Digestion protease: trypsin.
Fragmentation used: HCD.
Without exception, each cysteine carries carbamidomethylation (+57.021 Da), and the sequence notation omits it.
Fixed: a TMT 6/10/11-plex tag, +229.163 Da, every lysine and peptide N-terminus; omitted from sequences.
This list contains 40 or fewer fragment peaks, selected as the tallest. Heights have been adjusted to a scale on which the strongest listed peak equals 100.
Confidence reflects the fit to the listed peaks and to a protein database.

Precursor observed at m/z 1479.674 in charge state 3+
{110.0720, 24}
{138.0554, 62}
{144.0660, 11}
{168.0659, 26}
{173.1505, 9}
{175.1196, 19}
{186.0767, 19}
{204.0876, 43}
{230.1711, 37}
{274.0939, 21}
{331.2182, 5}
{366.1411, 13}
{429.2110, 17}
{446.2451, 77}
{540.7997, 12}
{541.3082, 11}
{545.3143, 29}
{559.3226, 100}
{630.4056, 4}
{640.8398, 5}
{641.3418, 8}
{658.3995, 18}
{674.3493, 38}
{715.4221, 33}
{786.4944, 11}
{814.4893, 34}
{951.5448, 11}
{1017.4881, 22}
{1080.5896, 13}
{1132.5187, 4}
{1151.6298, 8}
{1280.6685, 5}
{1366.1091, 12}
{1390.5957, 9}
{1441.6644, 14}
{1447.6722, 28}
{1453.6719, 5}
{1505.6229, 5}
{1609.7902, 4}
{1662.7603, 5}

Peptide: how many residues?
The peptide is 36 residues long.

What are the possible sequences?
TDVLGVHEAEAEEPEAGKS[+79.9663]EAEDDEEDEVDDLPSSR
Match probability: 98%

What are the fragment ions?
H immonium = 110.0720, y1 = 175.1196, whole tag = 230.1711, b1 = 331.2182, y4-NH3 = 429.2110, b2 = 446.2451, b8^2 = 540.7997, y5-H2O = 541.3082, b3 = 545.3143, y5 = 559.3226, a4 = 630.4056, b10^2 = 640.8398, b4 = 658.3995, y6 = 674.3493, b5 = 715.4221, a6 = 786.4944, b6 = 814.4893, b7 = 951.5448, y9 = 1017.4881, b8 = 1080.5896, y10 = 1132.5187, b9 = 1151.6298, b10 = 1280.6685, y12 = 1390.5957, y13 = 1505.6229, b13 = 1609.7902